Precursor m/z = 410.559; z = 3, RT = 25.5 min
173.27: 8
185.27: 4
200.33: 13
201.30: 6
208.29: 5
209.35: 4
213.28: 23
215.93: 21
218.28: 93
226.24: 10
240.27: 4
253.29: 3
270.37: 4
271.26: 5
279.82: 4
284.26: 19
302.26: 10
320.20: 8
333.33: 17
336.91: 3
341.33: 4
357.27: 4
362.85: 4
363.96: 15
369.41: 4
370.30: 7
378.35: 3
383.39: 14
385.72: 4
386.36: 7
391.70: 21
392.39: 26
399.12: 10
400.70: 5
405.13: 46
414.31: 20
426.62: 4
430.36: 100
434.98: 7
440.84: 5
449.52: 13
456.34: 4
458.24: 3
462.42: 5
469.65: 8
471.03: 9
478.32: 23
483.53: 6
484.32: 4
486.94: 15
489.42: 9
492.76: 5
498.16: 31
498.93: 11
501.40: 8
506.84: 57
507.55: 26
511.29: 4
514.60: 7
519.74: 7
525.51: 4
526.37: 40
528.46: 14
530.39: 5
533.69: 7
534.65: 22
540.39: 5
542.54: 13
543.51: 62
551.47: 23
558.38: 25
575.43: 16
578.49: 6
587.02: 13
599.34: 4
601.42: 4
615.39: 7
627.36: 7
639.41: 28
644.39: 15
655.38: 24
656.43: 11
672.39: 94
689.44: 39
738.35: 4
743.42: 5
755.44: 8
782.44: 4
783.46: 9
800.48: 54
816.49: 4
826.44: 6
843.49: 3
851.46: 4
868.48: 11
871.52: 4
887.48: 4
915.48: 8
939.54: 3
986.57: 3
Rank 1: GSIRSGNKPDAK
Match confidence: confident, 99%
Could also be: none
Modifications: none | Molecular formula: C50H88N18O18 | Share of listed intensity explained: 45% | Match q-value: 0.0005 | Taxon: Pogona vitticeps | Precursor neutral mass: 1228.655 Da
Peak identities:
215.93 → y4(2+)
218.28 → y2
333.33 → y3
391.70 → y11(3+) or b8-18(2+)
414.31 → b4
430.36 → y4
449.52 → b9(2+)
486.94 → y9(2+)
501.40 → b5
506.84 → b10(2+)
542.54 → b11(2+)
543.51 → y10(2+)
558.38 → y5 or b6
587.02 → y11(2+)
655.38 → y6-17 or b7-17
672.39 → y6 or b7
782.44 → b8-18
800.48 → b8
816.49 → y8

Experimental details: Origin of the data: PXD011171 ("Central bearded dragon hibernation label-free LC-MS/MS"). Sampled organism(s): Pogona vitticeps. Protease: trypsin. Measurements were performed with Orbitrap Fusion Lumos as the instrument. The fragment scans are low resolution (about ±0.5 m/z).